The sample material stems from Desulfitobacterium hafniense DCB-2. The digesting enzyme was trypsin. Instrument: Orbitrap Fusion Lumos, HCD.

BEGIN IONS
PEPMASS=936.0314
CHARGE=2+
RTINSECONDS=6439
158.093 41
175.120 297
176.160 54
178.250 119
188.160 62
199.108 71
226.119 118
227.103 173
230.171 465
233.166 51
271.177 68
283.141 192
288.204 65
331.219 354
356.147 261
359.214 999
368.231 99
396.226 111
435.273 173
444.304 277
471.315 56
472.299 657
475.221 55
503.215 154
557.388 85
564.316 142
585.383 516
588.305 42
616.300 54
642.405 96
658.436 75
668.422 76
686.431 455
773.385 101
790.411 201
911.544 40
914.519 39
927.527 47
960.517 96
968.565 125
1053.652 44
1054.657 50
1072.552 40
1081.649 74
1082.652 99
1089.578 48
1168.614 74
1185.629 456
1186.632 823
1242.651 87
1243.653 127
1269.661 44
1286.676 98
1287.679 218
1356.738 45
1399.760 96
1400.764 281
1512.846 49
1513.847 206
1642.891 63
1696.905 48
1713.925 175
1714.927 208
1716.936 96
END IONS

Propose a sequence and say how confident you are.
  [TMT6plex]-EILTPQGLPEEFIR | very strong, 99%

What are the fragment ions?
158.093  y1-NH3
175.120  y1
199.108  TP internal
226.119  PQ internal
227.103  PE internal
230.171  tag ion
271.177  y2-NH3
283.141  PQG internal
288.204  y2
331.219  a1
356.147  PEE internal
359.214  b1
396.226  PQGL internal
435.273  y3
444.304  a2
472.299  b2
503.215  PEEF internal
557.388  a3
564.316  y4
585.383  b3
616.300  PEEFI internal
658.436  a4
668.422  b4-H2O
686.431  b4
773.385  y6-NH3
790.411  y6
911.544  b6
960.517  y8
968.565  b7
1053.652  a8
1054.657  a8 isotope
1081.649  b8
1082.652  b8 isotope
1185.629  y10
1269.661  y11-NH3
1286.676  y11
1399.760  y12
1512.846  y13

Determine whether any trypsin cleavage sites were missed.
Missed cleavages: none.